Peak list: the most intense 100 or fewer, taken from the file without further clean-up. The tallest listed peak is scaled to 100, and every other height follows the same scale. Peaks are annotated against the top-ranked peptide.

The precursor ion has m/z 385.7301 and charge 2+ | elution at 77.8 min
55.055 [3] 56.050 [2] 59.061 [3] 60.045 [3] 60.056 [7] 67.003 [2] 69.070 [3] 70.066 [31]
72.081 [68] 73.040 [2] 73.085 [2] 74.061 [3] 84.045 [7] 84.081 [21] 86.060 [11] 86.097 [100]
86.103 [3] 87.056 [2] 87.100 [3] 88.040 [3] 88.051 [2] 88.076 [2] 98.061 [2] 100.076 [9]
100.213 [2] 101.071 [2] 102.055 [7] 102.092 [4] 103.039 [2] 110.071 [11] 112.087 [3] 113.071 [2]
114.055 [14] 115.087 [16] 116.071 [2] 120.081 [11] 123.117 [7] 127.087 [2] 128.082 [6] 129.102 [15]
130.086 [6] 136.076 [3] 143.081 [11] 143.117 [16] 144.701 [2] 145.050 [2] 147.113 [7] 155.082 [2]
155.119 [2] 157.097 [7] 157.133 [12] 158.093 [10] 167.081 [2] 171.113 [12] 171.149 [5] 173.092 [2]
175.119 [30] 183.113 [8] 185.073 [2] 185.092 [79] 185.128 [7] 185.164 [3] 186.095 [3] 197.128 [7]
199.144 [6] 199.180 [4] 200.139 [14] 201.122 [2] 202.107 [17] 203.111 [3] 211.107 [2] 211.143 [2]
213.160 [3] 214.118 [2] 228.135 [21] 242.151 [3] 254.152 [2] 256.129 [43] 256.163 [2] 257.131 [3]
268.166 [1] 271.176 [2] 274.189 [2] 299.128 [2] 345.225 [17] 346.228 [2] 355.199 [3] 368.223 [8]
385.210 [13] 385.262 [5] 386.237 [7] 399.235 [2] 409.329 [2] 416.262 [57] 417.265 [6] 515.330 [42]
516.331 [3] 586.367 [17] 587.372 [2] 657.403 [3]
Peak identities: 72.081 (imm(V)); 73.085 (imm(V) 13C); 86.060 (a1+); 86.097 (imm(L/I)); 87.100 (imm(L/I) 13C); 112.087 (imm(R-NH3)); 114.055 (b1+); 115.087 (int AA-CO); 143.081 (int AA); 143.117 (int AV-CO); 157.097 (a2+); 158.093 (y1-NH3+); 167.081 (b2-H2O+); 171.113 (int AV); 175.119 (y1+); 185.092 (b2+); 186.095 (b2+ 13C); 228.135 (a3+); 242.151 (int AAV); 256.129 (b3+); 257.131 (b3+ 13C); 271.176 (y2-NH3+); 345.225 (y3+); 346.228 (y3+ 13C); 355.199 (b4+); 399.235 (y4-NH3+); 416.262 (y4+); 417.265 (y4+ 13C); 515.330 (y5+); 516.331 (y5+ 13C); 586.367 (y6+); 587.372 (y6+ 13C); 657.403 (y7+)
Leading candidate: [Acetyl]-AAAVAGLR, probability 99%
Modified residues: acetylation on the N-terminus
Calculated mass: 769.4446 Da
Precursor mass error: +1.3 ppm
Cleavages seen: 6 of 7
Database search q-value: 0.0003
Source protein: Mitochondrial pyruvate carrier (MPC2, A0A674H5G1)
Protein positions: 2-9
Taxon: Taeniopygia guttata
Order not fixed by the main ion series: G6-L7

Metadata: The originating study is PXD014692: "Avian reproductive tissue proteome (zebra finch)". Sample from Taeniopygia guttata. The study characterises the germline-restricted chromosome (GRC) of the zebra finch and tests whether GRC-linked gene paralogs are translated. Testes from seven males and ovaries from two females were analysed by gel-fractionated shotgun proteomics, searching for peptides specific to GRC-linked versus autosomal paralogs. Conditions of this sample: run type: fraction series; extract: RIPA buffer protein extract, SDS-PAGE in-gel tryptic digest. Cleavage enzyme: trypsin. The fragmentation method was HCD, and the measurements were made on Q Exactive.